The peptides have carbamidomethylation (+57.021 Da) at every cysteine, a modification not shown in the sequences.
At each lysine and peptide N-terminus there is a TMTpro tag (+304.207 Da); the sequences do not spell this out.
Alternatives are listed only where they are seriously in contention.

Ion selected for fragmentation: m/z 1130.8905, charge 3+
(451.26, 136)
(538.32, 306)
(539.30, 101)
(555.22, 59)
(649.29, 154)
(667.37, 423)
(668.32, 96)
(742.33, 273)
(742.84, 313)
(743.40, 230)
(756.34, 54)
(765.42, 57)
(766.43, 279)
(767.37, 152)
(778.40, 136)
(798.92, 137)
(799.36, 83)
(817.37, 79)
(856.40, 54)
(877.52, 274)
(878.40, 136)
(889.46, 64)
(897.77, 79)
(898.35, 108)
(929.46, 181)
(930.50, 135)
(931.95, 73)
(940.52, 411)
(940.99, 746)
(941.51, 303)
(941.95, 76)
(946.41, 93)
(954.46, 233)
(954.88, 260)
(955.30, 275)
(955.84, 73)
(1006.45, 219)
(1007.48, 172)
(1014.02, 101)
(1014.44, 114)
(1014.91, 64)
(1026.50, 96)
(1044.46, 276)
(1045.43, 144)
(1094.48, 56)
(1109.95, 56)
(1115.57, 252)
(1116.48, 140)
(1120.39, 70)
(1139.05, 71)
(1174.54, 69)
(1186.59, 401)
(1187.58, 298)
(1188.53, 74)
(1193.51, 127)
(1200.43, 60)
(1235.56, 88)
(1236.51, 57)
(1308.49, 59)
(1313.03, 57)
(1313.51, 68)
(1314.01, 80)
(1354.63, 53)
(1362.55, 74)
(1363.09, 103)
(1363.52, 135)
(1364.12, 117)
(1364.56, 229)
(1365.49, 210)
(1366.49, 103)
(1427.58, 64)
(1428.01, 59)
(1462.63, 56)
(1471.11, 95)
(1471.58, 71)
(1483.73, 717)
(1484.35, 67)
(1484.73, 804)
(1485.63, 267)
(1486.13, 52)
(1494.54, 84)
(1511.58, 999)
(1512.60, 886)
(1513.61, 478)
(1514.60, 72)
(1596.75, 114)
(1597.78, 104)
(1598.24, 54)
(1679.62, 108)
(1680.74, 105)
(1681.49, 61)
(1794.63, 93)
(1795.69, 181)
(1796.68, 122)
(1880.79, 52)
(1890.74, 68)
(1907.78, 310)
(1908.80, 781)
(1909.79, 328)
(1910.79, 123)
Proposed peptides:
  CLAEVENDEM(ox)PADLPSLAADYVESK: high, 99%
Theoretical neutral mass: 3389.6504 Da
Explained intensity: 59%
Precursor neutral mass: 3389.650 Da
Identified fragments:
451.26  y1
538.32  y2
539.30  y2 M+1
649.29  b3
667.37  y3
668.32  y3 M+1
742.84  y11^2
756.34  b10^2
766.43  y4
767.37  y4 M+1
778.40  b4
798.92  y12^2
856.40  y13^2
877.52  b5
878.40  b5 M+1
898.35  b13^2
929.46  y5
930.50  y5 M+1
940.99  y15^2
954.88  b14^2
1006.45  b6
1007.48  b6 M+1
1014.44  y16^2
1026.50  y6-18
1044.46  y6
1045.43  y6 M+1
1115.57  y7
1116.48  y7 M+1
1120.39  b7
1174.54  b19^2
1186.59  y8
1187.58  y8 M+1
1193.51  y19^2
1235.56  b8
1236.51  b8 M+1
1313.03  b21^2
1364.56  b9
1365.49  b9 M+1
1427.58  b23^2
1471.11  b24^2
1483.73  y11
1494.54  b10-17
1511.58  b10
1512.60  b10 M+1
1596.75  y12
1597.78  y12 M+1
1679.62  b12
1680.74  b12 M+1
1794.63  b13
1907.78  b14

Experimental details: The sample material stems from Macaca mulatta. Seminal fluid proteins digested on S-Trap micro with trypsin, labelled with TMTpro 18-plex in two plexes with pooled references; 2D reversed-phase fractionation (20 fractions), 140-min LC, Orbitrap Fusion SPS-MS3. Recorded for this sample: run type: fraction series; material: seminal fluid; mixed conditions: pre-THC, moderate THC, heavy THC and post-discontinuation samples plus pooled reference. The digesting enzyme was trypsin. For these measurements the instrument was Orbitrap Fusion. The fragment scans are low resolution (about ±0.5 m/z).